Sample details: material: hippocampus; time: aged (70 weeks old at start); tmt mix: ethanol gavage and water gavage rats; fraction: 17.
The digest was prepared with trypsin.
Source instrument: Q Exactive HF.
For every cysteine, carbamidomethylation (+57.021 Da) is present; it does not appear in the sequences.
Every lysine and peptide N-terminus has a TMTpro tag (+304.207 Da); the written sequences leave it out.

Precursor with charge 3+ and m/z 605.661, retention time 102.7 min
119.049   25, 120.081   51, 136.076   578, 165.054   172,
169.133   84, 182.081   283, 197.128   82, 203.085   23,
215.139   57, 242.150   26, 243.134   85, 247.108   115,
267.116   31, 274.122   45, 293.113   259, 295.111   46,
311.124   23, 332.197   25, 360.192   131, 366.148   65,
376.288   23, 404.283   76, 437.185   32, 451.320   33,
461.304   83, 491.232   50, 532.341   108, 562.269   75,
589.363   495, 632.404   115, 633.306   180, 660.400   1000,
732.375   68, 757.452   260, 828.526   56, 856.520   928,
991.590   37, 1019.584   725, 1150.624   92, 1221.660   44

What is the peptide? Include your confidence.
VGAGAPVYMAAVLEY, high

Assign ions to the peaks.
imm. Y: 136.076
internal PV-CO: 169.133
y1: 182.081
internal PV: 197.128
internal MA: 203.085
internal LE-CO: 215.139
internal AAV: 242.150
internal LE: 243.134
internal YM-CO: 267.116
internal MAA: 274.122
y2-H2O: 293.113
internal YM: 295.111
y2: 311.124
internal PVY: 360.192
internal YMA: 366.148
a1: 376.288
b1: 404.283
internal YMAA: 437.185
b2: 461.304
internal PVYM: 491.232
b3: 532.341
internal PVYMA: 562.269
b4: 589.363
a5: 632.404
internal PVYMAA: 633.306
b5: 660.400
b6: 757.452
a7: 828.526
b7: 856.520
a8: 991.590
b8: 1019.584
b9: 1150.624
b10: 1221.660